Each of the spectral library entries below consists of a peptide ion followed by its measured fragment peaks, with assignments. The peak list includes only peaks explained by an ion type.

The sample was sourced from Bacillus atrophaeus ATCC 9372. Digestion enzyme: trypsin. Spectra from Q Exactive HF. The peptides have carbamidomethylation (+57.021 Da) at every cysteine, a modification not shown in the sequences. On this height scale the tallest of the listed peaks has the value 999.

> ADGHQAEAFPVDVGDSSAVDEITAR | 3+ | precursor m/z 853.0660
197.128,54 <internal-PV>
260.088,46 <internal-GDS>
312.154,675 <internal-PVD>
347.202,114 <y3>
411.222,110 <internal-PVDV>
459.223,58 <internal-FPVD>
460.286,114 <y4>
509.207,95 <b5>
512.727,93 <b10^2+>
583.266,93 <internal-PVDVGD>
589.334,244 <y5>
619.771,91 <b12^2+>
704.355,390 <y6>
709.298,196 <b7>
780.323,345 <b8>
803.427,369 <y7>
815.892,92 <y16^2+>
874.462,337 <y8>
899.394,90 <a9>
909.387,56 <b9-H2O>
910.373,80 <b9-NH3>
927.393,999 <b9>
961.491,301 <y9>
1048.526,353 <y10>
1123.508,109 <b11>
1163.546,214 <y11>
1202.545,85 <y12-H2O>
1220.573,702 <y12>
1238.557,202 <b12>
1319.623,106 <y13>
1434.647,209 <y14>
Certainty: confident, 99%

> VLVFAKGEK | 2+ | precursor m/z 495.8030
72.081,633 <imm. V>
84.081,300 <imm. K-NH3>
86.097,486 <imm. L/I>
120.080,46 <imm. F>
129.102,362 <y1-H2O>
130.086,90 <y1-NH3>
147.112,122 <y1>
185.165,999 <a2>
200.139,112 <internal-AK>
213.159,697 <b2>
219.150,41 <internal-VF-CO>
247.143,72 <internal-VF>
312.227,56 <b3>
333.176,114 <y3>
340.193,43 <y6^2+>
347.208,31 <internal-FAK>
389.727,180 <y7^2+>
443.256,31 <y4-H2O>
446.269,141 <y8^2+>
461.269,122 <y4>
532.309,196 <y5>
679.377,515 <y6>
778.444,591 <y7>
891.532,63 <y8>
Certainty: confident, 99%